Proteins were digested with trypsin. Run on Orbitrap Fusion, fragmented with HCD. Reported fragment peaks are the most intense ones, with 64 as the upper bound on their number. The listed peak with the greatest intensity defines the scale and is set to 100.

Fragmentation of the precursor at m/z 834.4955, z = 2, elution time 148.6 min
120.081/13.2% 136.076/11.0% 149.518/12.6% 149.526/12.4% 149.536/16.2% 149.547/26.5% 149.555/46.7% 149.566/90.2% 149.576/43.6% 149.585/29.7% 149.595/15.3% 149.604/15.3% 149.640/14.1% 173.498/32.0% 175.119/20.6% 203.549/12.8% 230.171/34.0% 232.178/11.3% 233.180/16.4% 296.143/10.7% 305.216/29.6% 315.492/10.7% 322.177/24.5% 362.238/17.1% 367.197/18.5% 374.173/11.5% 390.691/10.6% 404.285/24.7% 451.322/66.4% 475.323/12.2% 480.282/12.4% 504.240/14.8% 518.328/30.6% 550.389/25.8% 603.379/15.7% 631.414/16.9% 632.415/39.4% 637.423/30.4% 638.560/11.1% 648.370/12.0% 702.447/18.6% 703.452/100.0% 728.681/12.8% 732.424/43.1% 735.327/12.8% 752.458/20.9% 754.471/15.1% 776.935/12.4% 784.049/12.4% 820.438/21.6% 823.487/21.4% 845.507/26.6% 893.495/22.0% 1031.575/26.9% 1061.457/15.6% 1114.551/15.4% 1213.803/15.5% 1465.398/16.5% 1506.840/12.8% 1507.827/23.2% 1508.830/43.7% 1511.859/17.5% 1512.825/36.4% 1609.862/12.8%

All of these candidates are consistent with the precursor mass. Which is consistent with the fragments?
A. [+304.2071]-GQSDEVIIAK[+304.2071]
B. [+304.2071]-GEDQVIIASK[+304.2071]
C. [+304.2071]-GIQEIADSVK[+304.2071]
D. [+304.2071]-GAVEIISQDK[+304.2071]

[+304.2071]-GIQEIADSVK[+304.2071], option C. The matched b and y ions number 2 for A, 2 for B, 11 for C and 2 for D.

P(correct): 0.99
Labelled peaks:
305.22  tag ion
362.24  b1
451.32  y1
475.32  b2
550.39  y2
603.38  b3
637.42  y3
732.42  b4
752.46  y4
823.49  y5
845.51  b5
1031.58  b7